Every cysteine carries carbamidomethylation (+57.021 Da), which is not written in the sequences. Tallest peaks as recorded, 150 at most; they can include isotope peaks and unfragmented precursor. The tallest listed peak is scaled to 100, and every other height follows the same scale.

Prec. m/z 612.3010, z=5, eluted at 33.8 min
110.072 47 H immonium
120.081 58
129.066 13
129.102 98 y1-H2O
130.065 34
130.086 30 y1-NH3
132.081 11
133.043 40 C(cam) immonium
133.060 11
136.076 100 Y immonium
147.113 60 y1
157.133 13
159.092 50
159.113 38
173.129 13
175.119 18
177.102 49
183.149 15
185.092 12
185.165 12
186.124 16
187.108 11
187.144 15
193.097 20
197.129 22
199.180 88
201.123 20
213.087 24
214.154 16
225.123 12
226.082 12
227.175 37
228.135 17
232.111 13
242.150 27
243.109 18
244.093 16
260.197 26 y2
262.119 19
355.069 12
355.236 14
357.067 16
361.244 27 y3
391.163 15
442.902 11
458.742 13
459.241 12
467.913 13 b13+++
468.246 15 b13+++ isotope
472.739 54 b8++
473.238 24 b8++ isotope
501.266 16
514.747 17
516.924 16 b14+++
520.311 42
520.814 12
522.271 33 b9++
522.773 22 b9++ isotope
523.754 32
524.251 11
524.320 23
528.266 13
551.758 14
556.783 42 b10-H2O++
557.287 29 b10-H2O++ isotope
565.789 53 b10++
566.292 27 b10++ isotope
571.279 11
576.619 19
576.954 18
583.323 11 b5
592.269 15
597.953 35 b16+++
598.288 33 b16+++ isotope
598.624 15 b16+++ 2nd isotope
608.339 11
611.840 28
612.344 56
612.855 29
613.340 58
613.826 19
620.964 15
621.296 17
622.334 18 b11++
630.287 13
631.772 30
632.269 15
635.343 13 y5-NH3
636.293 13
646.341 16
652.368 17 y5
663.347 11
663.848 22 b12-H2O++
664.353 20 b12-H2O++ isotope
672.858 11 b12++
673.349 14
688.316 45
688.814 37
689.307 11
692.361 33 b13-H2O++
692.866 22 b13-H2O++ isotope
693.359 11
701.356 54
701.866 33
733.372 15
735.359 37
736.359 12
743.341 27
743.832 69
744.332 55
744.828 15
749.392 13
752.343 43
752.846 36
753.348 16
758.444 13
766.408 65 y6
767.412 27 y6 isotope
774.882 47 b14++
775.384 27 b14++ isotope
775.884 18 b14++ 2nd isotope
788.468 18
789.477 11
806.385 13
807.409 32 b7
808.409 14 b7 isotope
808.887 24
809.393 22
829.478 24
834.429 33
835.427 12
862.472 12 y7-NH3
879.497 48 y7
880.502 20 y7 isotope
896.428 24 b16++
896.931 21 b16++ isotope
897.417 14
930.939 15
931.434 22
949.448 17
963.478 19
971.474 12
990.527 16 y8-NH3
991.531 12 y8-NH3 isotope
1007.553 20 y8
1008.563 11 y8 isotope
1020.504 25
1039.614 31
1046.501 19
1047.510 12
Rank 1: RPTVESHHVSITGM(+15.99)QDCVQLNQYTLK
Chance of being right: 0.99
Mods: oxidation on M14; Chemical formula: C129H209N39O43S2; Monoisotopic mass: 3056.4808 Da; Mass error: -4.0 ppm; Bond coverage: 17 of 25; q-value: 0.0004; Measured neutral mass: 3056.469 Da

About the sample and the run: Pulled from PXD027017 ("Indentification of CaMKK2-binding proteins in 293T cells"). Species of origin: Homo sapiens. Sample conditions: strain: HEK293T; material: cells; genotype: overexpression of Flag-CaMKK2; treatment: pull-down with bait Flag-CaMKK2; extract: anti-Flag immunoprecipitate. The sample was digested using trypsin. Acquisition details: instrument Q Exactive, fragmentation HCD.